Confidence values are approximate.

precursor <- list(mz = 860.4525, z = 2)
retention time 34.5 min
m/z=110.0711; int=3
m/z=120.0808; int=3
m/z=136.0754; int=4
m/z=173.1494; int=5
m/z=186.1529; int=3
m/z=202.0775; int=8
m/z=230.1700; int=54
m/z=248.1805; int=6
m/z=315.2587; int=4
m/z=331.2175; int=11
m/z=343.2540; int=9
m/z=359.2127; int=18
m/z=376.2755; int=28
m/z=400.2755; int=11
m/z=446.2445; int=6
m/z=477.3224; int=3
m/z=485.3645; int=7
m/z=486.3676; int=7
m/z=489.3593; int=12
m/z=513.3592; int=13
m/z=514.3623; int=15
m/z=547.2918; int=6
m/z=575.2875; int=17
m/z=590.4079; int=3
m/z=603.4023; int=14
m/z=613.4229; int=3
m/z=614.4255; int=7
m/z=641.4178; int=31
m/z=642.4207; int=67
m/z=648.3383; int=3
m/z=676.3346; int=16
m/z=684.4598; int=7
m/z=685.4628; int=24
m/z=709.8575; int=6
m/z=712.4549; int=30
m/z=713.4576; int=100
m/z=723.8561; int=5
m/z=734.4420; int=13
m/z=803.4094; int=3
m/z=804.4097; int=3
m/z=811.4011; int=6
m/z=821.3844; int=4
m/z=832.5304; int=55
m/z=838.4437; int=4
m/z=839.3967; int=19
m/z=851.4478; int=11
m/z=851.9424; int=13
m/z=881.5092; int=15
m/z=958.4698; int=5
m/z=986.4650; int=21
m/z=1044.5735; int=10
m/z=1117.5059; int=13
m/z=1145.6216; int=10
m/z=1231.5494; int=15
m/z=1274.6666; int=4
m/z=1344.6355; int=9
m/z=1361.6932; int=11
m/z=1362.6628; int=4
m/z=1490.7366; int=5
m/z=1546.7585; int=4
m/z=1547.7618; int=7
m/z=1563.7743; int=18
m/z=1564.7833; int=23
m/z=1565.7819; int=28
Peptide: (+229.16)-ESETYFMNLK(+229.16) - 0.99
Modified residues: a TMT 6/10/11-plex tag on the N-terminus and a TMT 6/10/11-plex tag on K10
Elemental formula: C72[13C]8H124N14[15N]2O23S
Theoretical neutral mass: 1718.8955 Da
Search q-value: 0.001
Measured neutral mass: 1718.890 Da
Stretches of unproven order: none
What each peak is:
m/z=110.0711; int=3; ion=n/a
m/z=120.0808; int=3; ion=F immonium
m/z=136.0754; int=4; ion=Y immonium
m/z=173.1494; int=5; ion=n/a
m/z=186.1529; int=3; ion=n/a
m/z=202.0775; int=8; ion=n/a
m/z=230.1700; int=54; ion=tag ion
m/z=248.1805; int=6; ion=n/a
m/z=315.2587; int=4; ion=n/a
m/z=331.2175; int=11; ion=a1
m/z=343.2540; int=9; ion=n/a
m/z=359.2127; int=18; ion=b1
m/z=376.2755; int=28; ion=y1
m/z=400.2755; int=11; ion=n/a
m/z=446.2445; int=6; ion=b2
m/z=477.3224; int=3; ion=n/a
m/z=485.3645; int=7; ion=n/a
m/z=486.3676; int=7; ion=n/a
m/z=489.3593; int=12; ion=y2
m/z=513.3592; int=13; ion=n/a
m/z=514.3623; int=15; ion=n/a
m/z=547.2918; int=6; ion=a3
m/z=575.2875; int=17; ion=b3
m/z=590.4079; int=3; ion=n/a
m/z=603.4023; int=14; ion=y3
m/z=613.4229; int=3; ion=n/a
m/z=614.4255; int=7; ion=n/a
m/z=641.4178; int=31; ion=n/a
m/z=642.4207; int=67; ion=n/a
m/z=648.3383; int=3; ion=a4
m/z=676.3346; int=16; ion=b4
m/z=684.4598; int=7; ion=n/a
m/z=685.4628; int=24; ion=n/a
m/z=709.8575; int=6; ion=n/a
m/z=712.4549; int=30; ion=n/a
m/z=713.4576; int=100; ion=n/a
m/z=723.8561; int=5; ion=n/a
m/z=734.4420; int=13; ion=y4
m/z=803.4094; int=3; ion=n/a
m/z=804.4097; int=3; ion=n/a
m/z=811.4011; int=6; ion=a5
m/z=821.3844; int=4; ion=b5-H2O
m/z=832.5304; int=55; ion=n/a
m/z=838.4437; int=4; ion=n/a
m/z=839.3967; int=19; ion=b5
m/z=851.4478; int=11; ion=parent-H2O++
m/z=851.9424; int=13; ion=parent-NH3++
m/z=881.5092; int=15; ion=y5
m/z=958.4698; int=5; ion=a6
m/z=986.4650; int=21; ion=b6
m/z=1044.5735; int=10; ion=y6
m/z=1117.5059; int=13; ion=b7
m/z=1145.6216; int=10; ion=y7
m/z=1231.5494; int=15; ion=b8
m/z=1274.6666; int=4; ion=y8
m/z=1344.6355; int=9; ion=b9
m/z=1361.6932; int=11; ion=y9
m/z=1362.6628; int=4; ion=n/a
m/z=1490.7366; int=5; ion=n/a
m/z=1546.7585; int=4; ion=n/a
m/z=1547.7618; int=7; ion=n/a
m/z=1563.7743; int=18; ion=n/a
m/z=1564.7833; int=23; ion=n/a
m/z=1565.7819; int=28; ion=n/a

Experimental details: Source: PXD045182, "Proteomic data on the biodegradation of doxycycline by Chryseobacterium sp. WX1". The biological material was derived from Chryseobacterium sp. P567. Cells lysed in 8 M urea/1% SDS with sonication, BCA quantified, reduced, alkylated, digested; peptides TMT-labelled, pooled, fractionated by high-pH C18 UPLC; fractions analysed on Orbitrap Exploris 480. Sample conditions: strain: WX1; material: cells; time: 24 h; medium: doxycycline degradation medium. Proteolysis: trypsin. Data were collected with HCD fragmentation on Orbitrap Exploris 480.